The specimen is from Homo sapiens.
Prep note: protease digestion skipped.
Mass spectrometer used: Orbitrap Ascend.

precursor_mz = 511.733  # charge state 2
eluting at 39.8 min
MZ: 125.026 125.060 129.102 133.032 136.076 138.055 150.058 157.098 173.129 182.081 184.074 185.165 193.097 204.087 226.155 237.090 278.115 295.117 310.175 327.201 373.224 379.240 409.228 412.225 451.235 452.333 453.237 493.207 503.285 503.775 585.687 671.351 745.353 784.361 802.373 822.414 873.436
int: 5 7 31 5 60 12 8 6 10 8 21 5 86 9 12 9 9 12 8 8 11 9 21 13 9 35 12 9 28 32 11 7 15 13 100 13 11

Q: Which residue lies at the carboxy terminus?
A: Tyrosine [Y].

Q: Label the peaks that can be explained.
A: 182.081 y(1), 310.175 y(2), 745.353 y(6), 802.373 y(7), 278.115 b(3), 493.207 b(5), 784.361 y(7)-H2O, 193.097 a(2), 136.076 immonium Y

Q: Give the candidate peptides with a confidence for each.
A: GYGSQGYKY, 98%

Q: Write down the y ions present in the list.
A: y1, y2, y6 and y7.

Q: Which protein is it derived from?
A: Phenylalanine--tRNA ligase alpha subunit (FARSA, Q9Y285), residues 304 to 312.